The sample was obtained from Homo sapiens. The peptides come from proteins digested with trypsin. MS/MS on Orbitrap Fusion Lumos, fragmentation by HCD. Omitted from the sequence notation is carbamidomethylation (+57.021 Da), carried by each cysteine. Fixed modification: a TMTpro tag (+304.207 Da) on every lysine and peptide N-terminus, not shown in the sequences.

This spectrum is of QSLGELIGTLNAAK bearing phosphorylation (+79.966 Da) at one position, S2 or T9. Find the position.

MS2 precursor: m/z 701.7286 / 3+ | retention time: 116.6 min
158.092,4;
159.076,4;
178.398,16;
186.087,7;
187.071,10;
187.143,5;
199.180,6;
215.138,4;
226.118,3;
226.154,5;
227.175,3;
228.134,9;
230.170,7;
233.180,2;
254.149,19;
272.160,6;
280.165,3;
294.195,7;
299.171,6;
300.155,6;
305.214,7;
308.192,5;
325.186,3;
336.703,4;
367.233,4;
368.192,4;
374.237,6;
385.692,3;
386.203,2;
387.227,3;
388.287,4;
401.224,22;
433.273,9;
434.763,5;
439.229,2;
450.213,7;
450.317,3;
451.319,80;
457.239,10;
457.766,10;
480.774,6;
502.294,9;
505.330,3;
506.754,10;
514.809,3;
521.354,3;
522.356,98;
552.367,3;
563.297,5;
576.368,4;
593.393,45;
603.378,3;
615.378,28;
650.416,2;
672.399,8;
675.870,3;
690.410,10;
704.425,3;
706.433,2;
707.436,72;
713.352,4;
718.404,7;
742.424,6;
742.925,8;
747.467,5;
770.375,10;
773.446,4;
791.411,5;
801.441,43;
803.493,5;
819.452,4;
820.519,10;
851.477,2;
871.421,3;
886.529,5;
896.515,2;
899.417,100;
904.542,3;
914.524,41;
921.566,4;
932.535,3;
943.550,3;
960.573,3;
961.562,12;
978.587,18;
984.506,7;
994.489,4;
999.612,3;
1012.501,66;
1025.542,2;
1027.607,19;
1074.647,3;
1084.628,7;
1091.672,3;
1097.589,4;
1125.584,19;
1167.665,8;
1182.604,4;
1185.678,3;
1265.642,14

b5 at 899.417, b6 at 1012.501 and b7 at 1125.584 will fit S2 but will not fit T9. Modified at S2: QS(ph)LGELIGTLNAAK.

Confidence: 0.99
Matched peaks: 158.092 int. NA-CO, 159.076 int. GT, 186.087 int. NA, 187.071 int. GE, 187.143 int. TL-CO, 199.180 int. LI-CO, 215.138 int. TL, 227.175 int. LI, 228.134 int. LN, 254.149 int. IGT-H2O, 272.160 int. IGT, 299.171 int. LNA, 300.155 int. LGE, 305.214 intact tag, 386.203 int. GTLN, 433.273 b1, 451.319 y1, 502.294 b2-H3PO4, 505.330 y2-NH3, 522.356 y2, 576.368 y3-NH3, 593.393 y3, 615.378 b3-H3PO4, 672.399 b4-H3PO4, 690.410 y4-NH3, 707.436 y4, 713.352 b3, 770.375 b4, 801.441 b5-H3PO4, 803.493 y5-NH3, 820.519 y5, 871.421 a5, 899.417 b5, 904.542 y6-NH3, 914.524 b6-H3PO4, 921.566 y6, 960.573 y7-H2O, 961.562 y7-NH3, 978.587 y7, 984.506 a6, 994.489 b6-H2O, 1012.501 b6, 1027.607 b7-H3PO4, 1074.647 y8-NH3, 1084.628 b8-H3PO4, 1091.672 y8, 1097.589 a7, 1125.584 b7, 1182.604 b8, 1185.678 b9-H3PO4, 1265.642 b9-H2O